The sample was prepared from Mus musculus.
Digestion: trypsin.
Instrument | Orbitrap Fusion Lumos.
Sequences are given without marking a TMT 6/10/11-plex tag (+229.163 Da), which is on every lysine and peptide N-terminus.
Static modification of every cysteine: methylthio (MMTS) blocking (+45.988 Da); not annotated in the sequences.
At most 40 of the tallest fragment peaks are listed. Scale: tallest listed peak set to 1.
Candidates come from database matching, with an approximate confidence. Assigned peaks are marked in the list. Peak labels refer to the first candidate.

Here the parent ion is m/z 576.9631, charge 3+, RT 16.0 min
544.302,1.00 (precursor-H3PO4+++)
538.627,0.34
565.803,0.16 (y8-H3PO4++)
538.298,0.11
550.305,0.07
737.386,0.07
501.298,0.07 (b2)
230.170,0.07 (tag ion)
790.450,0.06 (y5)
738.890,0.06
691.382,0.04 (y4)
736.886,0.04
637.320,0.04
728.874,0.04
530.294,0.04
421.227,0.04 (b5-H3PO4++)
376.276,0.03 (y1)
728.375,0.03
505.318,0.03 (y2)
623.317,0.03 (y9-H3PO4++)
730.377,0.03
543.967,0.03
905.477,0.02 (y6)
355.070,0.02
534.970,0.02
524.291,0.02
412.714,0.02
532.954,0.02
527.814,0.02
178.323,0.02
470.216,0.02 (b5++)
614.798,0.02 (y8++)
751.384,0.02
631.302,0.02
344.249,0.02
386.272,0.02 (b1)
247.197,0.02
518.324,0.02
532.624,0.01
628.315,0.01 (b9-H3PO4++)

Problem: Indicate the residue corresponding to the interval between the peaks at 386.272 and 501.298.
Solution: The spacing comes out at 115.026. That corresponds to aspartate (D), residue mass 115.027.

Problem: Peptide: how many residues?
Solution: 10 residues in total.

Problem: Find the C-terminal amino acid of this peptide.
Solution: That is lysine (K).

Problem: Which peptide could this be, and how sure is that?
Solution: {"RDS(ph)RDVGEEK": "confident, 99%"}

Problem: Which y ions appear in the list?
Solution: y1, y2, y4, y5, y6 and y8.